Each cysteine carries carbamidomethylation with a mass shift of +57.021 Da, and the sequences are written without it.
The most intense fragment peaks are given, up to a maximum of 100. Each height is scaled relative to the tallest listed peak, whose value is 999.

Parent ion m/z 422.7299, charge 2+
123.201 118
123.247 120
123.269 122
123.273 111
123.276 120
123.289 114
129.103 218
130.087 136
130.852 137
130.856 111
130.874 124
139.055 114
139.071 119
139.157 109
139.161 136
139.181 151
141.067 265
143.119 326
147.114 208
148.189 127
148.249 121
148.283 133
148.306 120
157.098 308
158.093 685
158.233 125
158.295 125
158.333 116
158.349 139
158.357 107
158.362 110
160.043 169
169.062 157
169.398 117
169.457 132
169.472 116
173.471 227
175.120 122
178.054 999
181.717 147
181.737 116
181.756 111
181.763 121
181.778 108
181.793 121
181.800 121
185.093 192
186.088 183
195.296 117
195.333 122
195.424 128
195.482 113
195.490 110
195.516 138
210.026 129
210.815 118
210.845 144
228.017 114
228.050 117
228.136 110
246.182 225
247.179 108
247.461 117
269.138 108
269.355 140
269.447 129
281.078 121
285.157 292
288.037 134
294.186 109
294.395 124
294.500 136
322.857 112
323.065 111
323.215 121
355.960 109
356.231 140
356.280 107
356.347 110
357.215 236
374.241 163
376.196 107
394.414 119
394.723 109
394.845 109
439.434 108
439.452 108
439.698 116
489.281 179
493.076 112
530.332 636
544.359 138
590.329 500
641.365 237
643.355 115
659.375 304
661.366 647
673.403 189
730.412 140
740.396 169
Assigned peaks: 147.114 y1 +K, 246.182 y2 +V, 374.241 y3 +Q, 530.332 y5 +GV, 659.375 y6 +E, 730.412 y7 +A, 186.088 b2 +NA, 129.103 y1-H2O, 130.087 y1-NH3, 356.231 y3-H2O, 357.215 y3-NH3, 641.365 y6-H2O, 169.062 b2-NH3, 158.093 a2
ID: NAEGVQVK
Assignment confidence: 99%
Modifications: none; Mass error: +0.3 ppm; Share of listed intensity explained: 22%; Backbone bonds with an ion: 6 of 7; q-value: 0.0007; Precursor neutral mass: 843.445 Da; Order taken from the database: G4-V5

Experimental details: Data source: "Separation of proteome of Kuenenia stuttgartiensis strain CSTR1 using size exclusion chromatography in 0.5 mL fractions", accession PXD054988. Species of origin: Candidatus Kuenenia stuttgartensis. French press lysis, SEC (Superdex 200, 100 mM ammonium bicarbonate), GAPDH internal standard, DTT/IAA, trypsin digestion, C18 desalting, nano-LC-MS/MS on Orbitrap Fusion, 60 min gradient. The proteins were cleaved with trypsin. Fragmentation was carried out by HCD, with Orbitrap Fusion as the instrument.